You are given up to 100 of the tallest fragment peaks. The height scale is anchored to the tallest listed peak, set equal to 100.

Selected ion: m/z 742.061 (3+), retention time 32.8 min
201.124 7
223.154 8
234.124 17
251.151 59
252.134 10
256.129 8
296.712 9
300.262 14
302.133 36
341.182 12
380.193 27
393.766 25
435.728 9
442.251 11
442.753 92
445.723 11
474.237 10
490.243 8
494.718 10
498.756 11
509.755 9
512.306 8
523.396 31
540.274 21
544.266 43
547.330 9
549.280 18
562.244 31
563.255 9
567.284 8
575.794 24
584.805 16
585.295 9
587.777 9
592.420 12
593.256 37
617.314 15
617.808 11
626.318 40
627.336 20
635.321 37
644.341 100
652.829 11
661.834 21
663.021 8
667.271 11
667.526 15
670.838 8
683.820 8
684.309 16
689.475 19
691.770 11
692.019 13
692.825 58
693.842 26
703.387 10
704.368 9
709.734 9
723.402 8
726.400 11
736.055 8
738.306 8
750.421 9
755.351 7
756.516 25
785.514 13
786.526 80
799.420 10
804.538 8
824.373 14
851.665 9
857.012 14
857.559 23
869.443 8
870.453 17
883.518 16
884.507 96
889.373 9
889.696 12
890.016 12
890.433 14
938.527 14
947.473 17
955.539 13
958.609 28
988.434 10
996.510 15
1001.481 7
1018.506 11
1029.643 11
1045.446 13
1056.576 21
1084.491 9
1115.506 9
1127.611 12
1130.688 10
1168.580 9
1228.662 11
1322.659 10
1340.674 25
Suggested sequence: IHEK[+4.0251]DPNSATATAPPS[+79.9663]PLK[+4.0251]R[+6.0201] (confident, 99%)
PTMs: a SILAC label on K4, phosphorylation on S16, a SILAC label on K19 and a heavy SILAC label on R20 | Theoretical neutral mass: 2223.1596 Da | Cleavages seen: 11 of 19 | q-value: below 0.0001 | Protein match: Ras-responsive element-binding protein 1 (RREB1, Q92766) | Neutral mass: 2223.161 Da | Order taken from the database: P6-A9, P14-S16, P17-R20
Peaks accounted for: 223.15 a(2), 251.15 b(2), 296.71 y(5)-H3PO4^2+, 341.18 int(ATAP), 380.19 b(3), 393.77 y(7)-H3PO4^2+, 442.75 y(7)^2+, 490.24 b(9)-NH3^2+, 498.76 b(9)^2+, 512.31 b(4), 523.40 y(4), 540.27 b(10)-H2O^2+, 549.28 b(10)^2+, 575.79 b(11)-H2O^2+, 584.81 b(11)^2+, 592.42 y(5)-H3PO4, 626.32 b(12)-H2O^2+, 627.34 b(5), 635.32 b(12)^2+, 661.83 b(13)-H2O^2+, 670.84 b(13)^2+, 689.48 y(6)-H3PO4, 704.37 y(19)^3+, 736.06 precursor-H2O^3+, 750.42 y(15)-H3PO4^2+, 786.53 y(7)-H3PO4, 799.42 y(15)^2+, 857.56 y(8)-H3PO4, 884.51 y(7), 938.53 y(8)-NH3, 947.47 b(18)-H2O^2+, 955.54 y(8), 958.61 y(9)-H3PO4, 996.51 b(9), 1029.64 y(10)-H3PO4, 1056.58 y(9), 1127.61 y(10), 1130.69 y(11)-H3PO4, 1168.58 b(11), 1228.66 y(11), 1322.66 b(13)-H2O, 1340.67 b(13)

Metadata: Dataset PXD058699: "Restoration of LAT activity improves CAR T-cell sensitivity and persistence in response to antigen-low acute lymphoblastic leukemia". The sample was prepared from Homo sapiens. Conditions of this sample: strain: Jurkat (CD22BBz CAR clone) co-incubated with NALM6; material: cells; time: 15 min co-incubation; extract: phosphopeptides (TiO2 and Fe-NTA enrichment); fraction: high pH fraction 5. Digestion was done with trypsin. MS2 spectra: HCD, acquired on Q Exactive HF-X.